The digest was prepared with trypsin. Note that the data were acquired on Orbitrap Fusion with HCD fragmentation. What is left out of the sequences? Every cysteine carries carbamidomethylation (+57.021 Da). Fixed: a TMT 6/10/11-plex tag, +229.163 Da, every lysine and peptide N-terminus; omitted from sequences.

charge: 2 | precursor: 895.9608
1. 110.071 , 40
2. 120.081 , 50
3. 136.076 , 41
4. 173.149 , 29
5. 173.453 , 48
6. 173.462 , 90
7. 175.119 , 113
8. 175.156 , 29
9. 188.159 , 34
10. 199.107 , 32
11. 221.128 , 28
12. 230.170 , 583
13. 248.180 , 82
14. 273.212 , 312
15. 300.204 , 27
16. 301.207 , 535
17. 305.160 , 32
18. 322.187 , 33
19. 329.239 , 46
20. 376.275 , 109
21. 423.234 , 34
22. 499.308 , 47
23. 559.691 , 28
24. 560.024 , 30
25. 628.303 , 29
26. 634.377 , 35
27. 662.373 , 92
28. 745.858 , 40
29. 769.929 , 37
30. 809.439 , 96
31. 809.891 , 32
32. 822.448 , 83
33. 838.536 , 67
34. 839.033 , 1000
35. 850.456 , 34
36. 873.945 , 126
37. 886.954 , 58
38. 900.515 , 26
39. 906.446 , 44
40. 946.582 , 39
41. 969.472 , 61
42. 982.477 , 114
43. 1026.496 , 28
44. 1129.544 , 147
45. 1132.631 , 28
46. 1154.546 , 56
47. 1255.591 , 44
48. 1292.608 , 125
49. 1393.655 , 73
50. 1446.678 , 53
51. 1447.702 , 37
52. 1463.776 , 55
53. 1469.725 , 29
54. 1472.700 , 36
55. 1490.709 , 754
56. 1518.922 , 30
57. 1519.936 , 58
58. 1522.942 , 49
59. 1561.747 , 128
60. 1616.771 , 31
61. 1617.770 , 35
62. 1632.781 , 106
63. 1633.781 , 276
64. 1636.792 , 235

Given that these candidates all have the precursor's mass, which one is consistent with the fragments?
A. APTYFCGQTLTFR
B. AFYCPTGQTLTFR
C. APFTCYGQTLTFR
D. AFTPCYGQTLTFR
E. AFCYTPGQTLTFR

Best fit: A

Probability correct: 99%
Fragment annotation:
1490.709  y12
230.170  whole tag
301.207  b1
273.212  a1
1129.544  y9
1292.608  y10
982.477  y8
175.119  y1
809.439  b5
662.373  b4
822.448  y7
1393.655  y11
969.472  b6
886.954  p-H2O 2+
1154.546  b8
120.081  F immonium
499.308  b3
1255.591  b9
136.076  Y immonium
745.858  y12 2+
1472.700  y12-H2O
634.377  a4
423.234  y3
322.187  y2
199.107  int(PT)
305.160  y2-NH3
1469.725  b11
1026.496  b7